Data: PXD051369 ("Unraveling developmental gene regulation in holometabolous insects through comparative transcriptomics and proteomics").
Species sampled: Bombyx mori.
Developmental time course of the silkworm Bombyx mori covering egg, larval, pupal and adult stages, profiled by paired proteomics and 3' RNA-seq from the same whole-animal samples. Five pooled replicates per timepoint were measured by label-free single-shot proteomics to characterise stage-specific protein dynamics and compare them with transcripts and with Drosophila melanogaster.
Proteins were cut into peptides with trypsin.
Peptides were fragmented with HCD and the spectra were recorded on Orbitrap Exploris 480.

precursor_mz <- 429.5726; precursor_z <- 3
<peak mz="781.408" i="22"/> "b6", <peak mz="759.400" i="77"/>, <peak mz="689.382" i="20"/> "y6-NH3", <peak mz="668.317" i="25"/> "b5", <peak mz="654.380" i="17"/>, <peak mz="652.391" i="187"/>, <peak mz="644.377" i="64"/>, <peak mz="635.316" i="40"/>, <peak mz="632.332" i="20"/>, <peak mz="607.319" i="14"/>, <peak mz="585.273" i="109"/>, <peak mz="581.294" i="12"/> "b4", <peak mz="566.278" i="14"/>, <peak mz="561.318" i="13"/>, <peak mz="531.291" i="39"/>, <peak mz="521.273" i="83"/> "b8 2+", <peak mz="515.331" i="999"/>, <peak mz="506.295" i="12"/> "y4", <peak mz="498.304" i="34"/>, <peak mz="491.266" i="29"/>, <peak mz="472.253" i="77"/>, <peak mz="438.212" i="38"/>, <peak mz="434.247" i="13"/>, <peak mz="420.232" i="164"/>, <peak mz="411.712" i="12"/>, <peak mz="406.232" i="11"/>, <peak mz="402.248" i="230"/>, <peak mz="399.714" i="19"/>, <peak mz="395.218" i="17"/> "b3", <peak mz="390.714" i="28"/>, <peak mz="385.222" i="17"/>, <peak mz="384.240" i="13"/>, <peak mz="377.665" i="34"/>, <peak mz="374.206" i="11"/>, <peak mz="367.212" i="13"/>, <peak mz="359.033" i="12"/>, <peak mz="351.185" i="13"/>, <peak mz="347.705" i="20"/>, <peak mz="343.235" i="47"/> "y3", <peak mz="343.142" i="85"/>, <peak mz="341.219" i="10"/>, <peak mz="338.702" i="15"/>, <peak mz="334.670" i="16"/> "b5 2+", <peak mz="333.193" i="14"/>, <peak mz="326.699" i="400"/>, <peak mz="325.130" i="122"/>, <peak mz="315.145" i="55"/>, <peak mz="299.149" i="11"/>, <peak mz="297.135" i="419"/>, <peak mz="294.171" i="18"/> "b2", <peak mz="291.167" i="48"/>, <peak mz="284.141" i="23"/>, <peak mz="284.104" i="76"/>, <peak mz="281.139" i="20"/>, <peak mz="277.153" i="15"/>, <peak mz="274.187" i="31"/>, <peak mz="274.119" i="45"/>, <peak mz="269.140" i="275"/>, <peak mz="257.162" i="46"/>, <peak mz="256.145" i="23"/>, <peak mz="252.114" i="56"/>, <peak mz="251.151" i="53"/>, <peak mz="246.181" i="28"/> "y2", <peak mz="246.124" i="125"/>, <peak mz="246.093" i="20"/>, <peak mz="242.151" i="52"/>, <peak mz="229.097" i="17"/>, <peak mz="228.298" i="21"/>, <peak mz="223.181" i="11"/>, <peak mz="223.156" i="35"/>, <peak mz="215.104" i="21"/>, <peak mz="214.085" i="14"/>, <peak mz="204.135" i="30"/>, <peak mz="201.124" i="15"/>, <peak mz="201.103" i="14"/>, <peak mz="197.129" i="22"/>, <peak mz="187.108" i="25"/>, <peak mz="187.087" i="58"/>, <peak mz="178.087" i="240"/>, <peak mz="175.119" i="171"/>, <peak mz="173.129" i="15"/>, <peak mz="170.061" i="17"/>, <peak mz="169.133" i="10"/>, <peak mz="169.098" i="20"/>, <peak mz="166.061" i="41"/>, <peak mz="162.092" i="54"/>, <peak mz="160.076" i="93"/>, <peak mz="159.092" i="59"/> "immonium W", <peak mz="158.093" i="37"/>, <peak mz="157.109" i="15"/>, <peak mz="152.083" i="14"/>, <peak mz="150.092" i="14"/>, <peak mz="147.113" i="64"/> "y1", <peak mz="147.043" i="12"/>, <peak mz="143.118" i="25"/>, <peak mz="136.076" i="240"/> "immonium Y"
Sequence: RHTWSLYPVK
Match confidence: 90%
Modified residues: none | Monoisotopic mass: 1285.6931 Da | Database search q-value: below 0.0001 | Protein: 30K protein 14 (119628327, H9B447) | Protein positions: 373-382 | Organism: Bombyx mori | Precursor neutral mass: 1285.696 Da